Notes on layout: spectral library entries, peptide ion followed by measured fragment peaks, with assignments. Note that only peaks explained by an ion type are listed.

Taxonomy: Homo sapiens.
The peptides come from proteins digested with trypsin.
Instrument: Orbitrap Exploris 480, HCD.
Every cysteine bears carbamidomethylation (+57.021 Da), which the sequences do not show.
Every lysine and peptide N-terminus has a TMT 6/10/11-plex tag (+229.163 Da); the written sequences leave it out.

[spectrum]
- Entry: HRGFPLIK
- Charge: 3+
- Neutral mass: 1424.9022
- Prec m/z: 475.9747
Mass, height [%], Ion
110.072, 4, imm(H)
120.081, 11, imm(F)
183.149, 43, int. PL-CO
211.144, 18, int. PL
230.170, 83, intact tag
350.254, 7, y4^2
355.210, 4, b4-H2O^2
355.702, 11, b4-NH3^2
364.214, 13, b4^2
376.276, 100, y1
489.360, 93, y2
602.444, 39, y3
699.504, 51, y4
709.405, 16, b4-H2O
727.420, 28, b4
How sure: 99%

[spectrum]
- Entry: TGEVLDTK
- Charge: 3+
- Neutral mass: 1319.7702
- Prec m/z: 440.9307
Mass, height [%], Ion
229.120, 1, int. EV
230.170, 15, intact tag
287.675, 3, y3-H2O^2
331.217, 3, b1
376.276, 23, y1
388.239, 9, b2
459.315, 4, y2-H2O
477.323, 22, y2
489.287, 22, a3
517.282, 100, b3
574.339, 36, y3-H2O
588.355, 18, a4
592.350, 26, y3
598.341, 1, b4-H2O
616.351, 44, b4
687.423, 7, y4-H2O
705.433, 2, y4
729.440, 2, b5
844.462, 2, b6
How sure: 99%